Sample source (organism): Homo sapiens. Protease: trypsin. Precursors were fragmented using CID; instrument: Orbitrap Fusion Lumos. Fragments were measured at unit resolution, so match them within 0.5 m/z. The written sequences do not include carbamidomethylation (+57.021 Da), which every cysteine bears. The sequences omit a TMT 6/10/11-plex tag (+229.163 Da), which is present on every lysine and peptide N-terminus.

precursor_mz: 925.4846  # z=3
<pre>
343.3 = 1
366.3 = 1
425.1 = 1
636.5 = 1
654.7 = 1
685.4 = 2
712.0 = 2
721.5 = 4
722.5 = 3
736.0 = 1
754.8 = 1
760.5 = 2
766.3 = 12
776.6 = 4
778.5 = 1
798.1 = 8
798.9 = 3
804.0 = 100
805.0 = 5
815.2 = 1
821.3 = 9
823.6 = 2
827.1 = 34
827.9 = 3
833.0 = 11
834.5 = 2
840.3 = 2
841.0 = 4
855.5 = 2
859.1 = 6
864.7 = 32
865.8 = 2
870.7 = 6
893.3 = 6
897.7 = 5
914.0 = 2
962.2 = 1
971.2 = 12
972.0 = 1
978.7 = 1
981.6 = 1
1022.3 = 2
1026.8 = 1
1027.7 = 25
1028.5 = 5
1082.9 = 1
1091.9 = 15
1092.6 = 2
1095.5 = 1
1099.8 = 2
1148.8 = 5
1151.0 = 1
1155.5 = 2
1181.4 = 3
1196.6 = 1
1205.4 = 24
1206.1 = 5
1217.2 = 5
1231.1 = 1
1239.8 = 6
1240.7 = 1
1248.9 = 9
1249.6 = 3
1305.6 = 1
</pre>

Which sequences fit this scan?
LAYSNGKDDEQNFIQNLSLF (firm)

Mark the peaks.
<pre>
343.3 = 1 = none
366.3 = 1 = none
425.1 = 1 = none
636.5 = 1 = none
654.7 = 1 = none
685.4 = 2 = none
712.0 = 2 = b9^2+
721.5 = 4 = y6
722.5 = 3 = none
736.0 = 1 = none
754.8 = 1 = none
760.5 = 2 = none
766.3 = 12 = none
776.6 = 4 = b10^2+
778.5 = 1 = none
798.1 = 8 = none
798.9 = 3 = none
804.0 = 100 = none
805.0 = 5 = none
815.2 = 1 = none
821.3 = 9 = none
823.6 = 2 = none
827.1 = 34 = none
827.9 = 3 = none
833.0 = 11 = none
834.5 = 2 = y7
840.3 = 2 = b11^2+
841.0 = 4 = none
855.5 = 2 = none
859.1 = 6 = none
864.7 = 32 = none
865.8 = 2 = none
870.7 = 6 = none
893.3 = 6 = none
897.7 = 5 = b12^2+
914.0 = 2 = none
962.2 = 1 = none
971.2 = 12 = b13^2+
972.0 = 1 = none
978.7 = 1 = none
981.6 = 1 = none
1022.3 = 2 = none
1026.8 = 1 = none
1027.7 = 25 = b14^2+
1028.5 = 5 = none
1082.9 = 1 = none
1091.9 = 15 = b15^2+
1092.6 = 2 = none
1095.5 = 1 = none
1099.8 = 2 = none
1148.8 = 5 = b16^2+
1151.0 = 1 = none
1155.5 = 2 = none
1181.4 = 3 = y18^2+
1196.6 = 1 = none
1205.4 = 24 = b17^2+
1206.1 = 5 = none
1217.2 = 5 = none
1231.1 = 1 = none
1239.8 = 6 = none
1240.7 = 1 = none
1248.9 = 9 = b18^2+
1249.6 = 3 = none
1305.6 = 1 = none
</pre>